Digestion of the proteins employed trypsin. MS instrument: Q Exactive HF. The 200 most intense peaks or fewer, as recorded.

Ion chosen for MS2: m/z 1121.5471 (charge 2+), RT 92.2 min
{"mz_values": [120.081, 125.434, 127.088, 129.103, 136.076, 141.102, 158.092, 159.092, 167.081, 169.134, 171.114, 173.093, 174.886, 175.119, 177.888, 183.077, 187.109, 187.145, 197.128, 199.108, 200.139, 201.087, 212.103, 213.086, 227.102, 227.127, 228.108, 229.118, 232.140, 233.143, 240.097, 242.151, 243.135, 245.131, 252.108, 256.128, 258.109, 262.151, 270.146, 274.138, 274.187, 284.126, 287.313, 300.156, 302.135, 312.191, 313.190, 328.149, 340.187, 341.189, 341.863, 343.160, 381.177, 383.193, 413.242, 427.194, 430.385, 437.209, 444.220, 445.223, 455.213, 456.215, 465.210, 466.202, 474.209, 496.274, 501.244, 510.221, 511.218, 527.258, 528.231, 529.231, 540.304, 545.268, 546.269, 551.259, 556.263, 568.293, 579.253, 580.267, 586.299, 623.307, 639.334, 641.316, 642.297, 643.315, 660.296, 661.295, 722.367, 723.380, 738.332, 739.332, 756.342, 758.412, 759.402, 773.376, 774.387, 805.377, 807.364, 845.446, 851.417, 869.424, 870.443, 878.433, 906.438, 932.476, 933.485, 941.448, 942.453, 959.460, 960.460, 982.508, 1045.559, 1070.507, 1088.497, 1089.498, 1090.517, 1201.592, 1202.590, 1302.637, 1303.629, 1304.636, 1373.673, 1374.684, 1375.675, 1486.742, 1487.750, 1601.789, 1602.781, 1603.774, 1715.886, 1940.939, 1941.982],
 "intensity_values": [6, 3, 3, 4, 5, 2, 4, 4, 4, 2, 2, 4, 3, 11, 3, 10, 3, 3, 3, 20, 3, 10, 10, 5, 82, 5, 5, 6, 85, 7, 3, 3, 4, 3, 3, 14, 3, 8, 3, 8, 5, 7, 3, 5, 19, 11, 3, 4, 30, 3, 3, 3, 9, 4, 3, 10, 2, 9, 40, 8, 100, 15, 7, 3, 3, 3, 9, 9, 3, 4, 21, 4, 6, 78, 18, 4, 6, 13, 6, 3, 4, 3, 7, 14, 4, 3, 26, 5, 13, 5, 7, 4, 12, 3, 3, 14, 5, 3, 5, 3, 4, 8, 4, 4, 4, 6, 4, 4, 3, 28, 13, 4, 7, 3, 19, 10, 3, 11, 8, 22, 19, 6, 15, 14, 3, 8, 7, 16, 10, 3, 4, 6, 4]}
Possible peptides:
1. [Formyl]-TATPEIDLATLEWIDTPDGR: 85%
2. anything else: 15%
Modified residues: formylation on the N-terminus
Formula: C98H152N24O36
Precursor error: -0.2 ppm
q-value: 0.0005
Neutral mass: 2241.080 Da
Stretches of unproven order: T1-A2, P4-E5, P17-D18
Annotated peaks:
- y1-NH3, 158.09
- imm W, 159.09
- int(TP-CO), 171.11
- a2, 173.09
- y1, 175.12
- b2-H2O, 183.08
- int(TP), 199.11
- b2, 201.09
- int(PD), 213.09
- int(PE), 227.10
- int(PE) M+1, 228.11
- int(ID), 229.12
- y2, 232.14
- y2 M+1, 233.14
- int(EI), 243.14
- int(ATP), 270.15
- a3, 274.14
- b3-H2O, 284.13
- int(DLA), 300.16
- b3, 302.14
- int(TPE), 328.15
- int(PEI), 340.19
- int(PEI) M+1, 341.19
- b4-H2O, 381.18
- int(IDLA), 413.24
- y4-NH3, 427.19
- y4, 444.22
- y4 M+1, 445.22
- int(PEID), 455.21
- int(PEID) M+1, 456.22
- b5-H2O, 510.22
- y5-H2O, 527.26
- b5, 528.23
- b5 M+1, 529.23
- y5, 545.27
- y5 M+1, 546.27
- b6-H2O, 623.31
- int(PEIDLA), 639.33
- b6, 641.32
- y11-NH3²⁺, 643.32
- y6, 660.30
- y6 M+1, 661.30
- b7-H2O, 738.33
- b7-H2O M+1, 739.33
- b7, 756.34
- y7, 773.38
- b8-H2O, 851.42
- b8, 869.42
- y8-H2O, 941.45
- y8-H2O M+1, 942.45
- y8, 959.46
- y8 M+1, 960.46
- y9, 1088.50
- y9 M+1, 1089.50
- y10, 1201.59
- y10 M+1, 1202.59
- y11, 1302.64
- y11 M+1, 1303.63
- y11 M+2, 1304.64
- y12, 1373.67
- y12 M+1, 1374.68
- y12 M+2, 1375.68
- y13, 1486.74
- y13 M+1, 1487.75
- y14, 1601.79
- y14 M+1, 1602.78
- y14 M+2, 1603.77